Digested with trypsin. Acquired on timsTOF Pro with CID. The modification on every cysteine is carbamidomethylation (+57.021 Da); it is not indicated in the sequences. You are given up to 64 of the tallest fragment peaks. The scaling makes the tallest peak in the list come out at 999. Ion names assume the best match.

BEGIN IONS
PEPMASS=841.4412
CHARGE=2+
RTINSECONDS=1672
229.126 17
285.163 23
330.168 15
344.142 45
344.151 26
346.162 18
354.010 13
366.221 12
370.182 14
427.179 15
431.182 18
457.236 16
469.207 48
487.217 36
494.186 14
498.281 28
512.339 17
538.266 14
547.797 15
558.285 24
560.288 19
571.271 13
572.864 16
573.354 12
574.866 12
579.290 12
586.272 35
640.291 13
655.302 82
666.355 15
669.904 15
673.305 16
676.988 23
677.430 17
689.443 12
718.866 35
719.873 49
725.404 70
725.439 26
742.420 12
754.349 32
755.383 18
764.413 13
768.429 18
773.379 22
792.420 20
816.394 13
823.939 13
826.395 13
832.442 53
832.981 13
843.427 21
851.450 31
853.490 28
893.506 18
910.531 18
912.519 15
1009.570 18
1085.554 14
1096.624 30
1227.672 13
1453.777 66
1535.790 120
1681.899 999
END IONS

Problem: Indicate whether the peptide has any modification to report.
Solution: No, nothing to report.

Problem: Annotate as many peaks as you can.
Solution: 1681.90 prec | 1535.79 b15 | 655.30 b6-H2O | 725.40 y7 | 1453.78 y14 | 832.44 prec-H2O++ | 344.14 b3 | 586.27 b5 | 718.87 b14++ | 754.35 b7-H2O | 1096.62 y11 | 853.49 y8 | 558.29 a5 | 893.51 y9-NH3 | 910.53 y9 | 1009.57 y10 | 457.24 b4 | 673.31 b6 | 330.17 internal LES | 1085.55 b11

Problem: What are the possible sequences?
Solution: VEDLESVGKGAVHDVK (confident, 99%)

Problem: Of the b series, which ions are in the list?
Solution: b3, b4, b5, b6, b11, b14 and b15.

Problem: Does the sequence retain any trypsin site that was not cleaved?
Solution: The chain stayed uncut after K9, which makes 1.

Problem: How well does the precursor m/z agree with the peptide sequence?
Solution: A theoretical m/z of 841.4414 puts the error at -0.2 ppm.